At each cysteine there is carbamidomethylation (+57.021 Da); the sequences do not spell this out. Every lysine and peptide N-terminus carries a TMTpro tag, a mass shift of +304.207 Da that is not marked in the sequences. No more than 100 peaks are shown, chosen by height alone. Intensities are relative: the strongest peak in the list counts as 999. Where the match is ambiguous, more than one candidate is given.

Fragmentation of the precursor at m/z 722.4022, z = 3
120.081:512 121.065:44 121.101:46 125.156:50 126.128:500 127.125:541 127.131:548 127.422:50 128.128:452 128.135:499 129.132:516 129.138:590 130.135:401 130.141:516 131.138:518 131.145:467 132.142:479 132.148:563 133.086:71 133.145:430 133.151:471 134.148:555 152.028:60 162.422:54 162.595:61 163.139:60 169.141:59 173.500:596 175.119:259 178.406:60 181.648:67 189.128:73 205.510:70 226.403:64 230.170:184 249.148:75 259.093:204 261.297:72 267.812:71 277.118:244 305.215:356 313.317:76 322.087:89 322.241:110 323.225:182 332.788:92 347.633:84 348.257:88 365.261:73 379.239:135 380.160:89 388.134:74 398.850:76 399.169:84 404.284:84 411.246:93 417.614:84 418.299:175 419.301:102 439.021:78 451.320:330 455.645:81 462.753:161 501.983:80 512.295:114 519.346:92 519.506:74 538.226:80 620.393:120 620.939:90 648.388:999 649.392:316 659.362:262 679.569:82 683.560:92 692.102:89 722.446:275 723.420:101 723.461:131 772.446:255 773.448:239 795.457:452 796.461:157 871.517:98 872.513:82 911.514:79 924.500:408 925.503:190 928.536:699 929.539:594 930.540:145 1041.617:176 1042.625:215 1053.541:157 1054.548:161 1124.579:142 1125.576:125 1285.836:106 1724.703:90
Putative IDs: {"LTEFEEAIGVIFTHVR": "high"}
Elemental formula: C94[13C]7H158N22[15N]2O28 | Matched intensity: 76% | Backbone bonds with an ion: 14 of 15 | Neutral mass: 2164.185 Da
Fragment matches: b3 = 648.388 | y8 = 928.536 | y8 iso1 = 929.539 | reporter ion = 129.138 | reporter ion = 132.148 | reporter ion = 134.148 | reporter ion = 127.131 | reporter ion = 127.125 | reporter ion = 131.138 | reporter ion = 129.132 | reporter ion = 130.141 | imm. F = 120.081 | reporter ion = 126.128 | reporter ion = 128.135 | reporter ion = 132.142 | reporter ion = 133.151 | reporter ion = 131.145 | b4 = 795.457 | reporter ion = 128.128 | reporter ion = 133.145 | b5 = 924.500 | reporter ion = 130.135 | intact tag = 305.215 | b3 iso1 = 649.392 | y5 = 659.362 | y1 = 175.119 | y6 = 772.446 | int. EF = 277.118 | y6 iso1 = 773.448 | y9 iso1 = 1042.625 | int. EE = 259.093 | b5 iso1 = 925.503 | y9 = 1041.617 | b1 = 418.299 | b6 iso1 = 1054.548 | b4 iso1 = 796.461 | b6 = 1053.541 | y8 iso2 = 930.540 | b7 = 1124.579 | b7 iso1 = 1125.576 | a3 = 620.393 | y4 = 512.295 | b1 iso1 = 419.301 | y7 = 871.517 | y3 = 411.246 | b2 = 519.346 | y7 iso1 = 872.513 | y8-NH3 = 911.514

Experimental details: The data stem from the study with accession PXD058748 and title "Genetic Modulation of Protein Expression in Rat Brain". The sample is from Rattus norvegicus. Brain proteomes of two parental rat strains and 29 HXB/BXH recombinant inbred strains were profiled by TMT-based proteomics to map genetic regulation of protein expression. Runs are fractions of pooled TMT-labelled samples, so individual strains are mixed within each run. Sample details: material: whole brain. Protease used: trypsin. Fragmentation: HCD; instrument: Orbitrap Fusion.